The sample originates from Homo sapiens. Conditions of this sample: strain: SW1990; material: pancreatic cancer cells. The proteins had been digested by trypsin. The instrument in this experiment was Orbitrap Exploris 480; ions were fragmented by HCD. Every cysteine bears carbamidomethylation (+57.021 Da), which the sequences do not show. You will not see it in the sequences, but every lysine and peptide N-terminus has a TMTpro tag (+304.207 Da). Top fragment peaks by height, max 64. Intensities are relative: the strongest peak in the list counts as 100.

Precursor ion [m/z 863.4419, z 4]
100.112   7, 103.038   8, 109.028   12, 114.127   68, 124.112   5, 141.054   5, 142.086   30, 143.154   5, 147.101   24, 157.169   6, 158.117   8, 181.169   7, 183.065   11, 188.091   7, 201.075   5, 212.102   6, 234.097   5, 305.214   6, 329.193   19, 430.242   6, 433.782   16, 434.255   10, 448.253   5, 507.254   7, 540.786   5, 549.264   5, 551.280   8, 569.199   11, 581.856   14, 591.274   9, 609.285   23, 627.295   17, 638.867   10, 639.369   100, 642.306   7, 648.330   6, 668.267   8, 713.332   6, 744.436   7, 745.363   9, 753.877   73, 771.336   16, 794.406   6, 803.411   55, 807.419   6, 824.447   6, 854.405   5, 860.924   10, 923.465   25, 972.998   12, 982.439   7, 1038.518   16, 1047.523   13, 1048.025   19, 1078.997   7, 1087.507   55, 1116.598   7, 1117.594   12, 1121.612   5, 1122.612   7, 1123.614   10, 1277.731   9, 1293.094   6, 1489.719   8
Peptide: EKPAQDPLY(ph)DVPNASGGQAGGPQRPGR (0.99)
Theoretical neutral mass: 3449.7338 Da
Mass error: +1.4 ppm
Explained intensity: 54%
Cleavages seen: 12 of 26
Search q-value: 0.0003
Species: Homo sapiens
Order not fixed by the main ion series: P3-Q5, P7-L8, P12-N13, A14-G16, G17-A19, G20-R24, P25-R27
Fragment assignments: internal PN at 212.102 | tag ion at 305.214 | y3+ at 329.193 | b2++ at 433.782 | b1+ at 434.255 | y11++ at 540.786 | internal DPLY(ph) at 569.199 | b5++ at 581.856 | b6++ at 639.369 | y14++ at 648.330 | internal PLY(ph)DV at 668.267 | b8++ at 744.436 | y16-NH3++ at 745.363 | y16++ at 753.877 | y17-H2O++ at 794.406 | y17++ at 803.411 | y8-NH3+ at 807.419 | y8+ at 824.447 | y18++ at 860.924 | b10++ at 923.465 | b11++ at 972.998 | y19++ at 982.439 | y21-NH3++ at 1078.997 | y21++ at 1087.507 | b6+ at 1277.731 | y25++ at 1293.094 | y16-NH3+ at 1489.719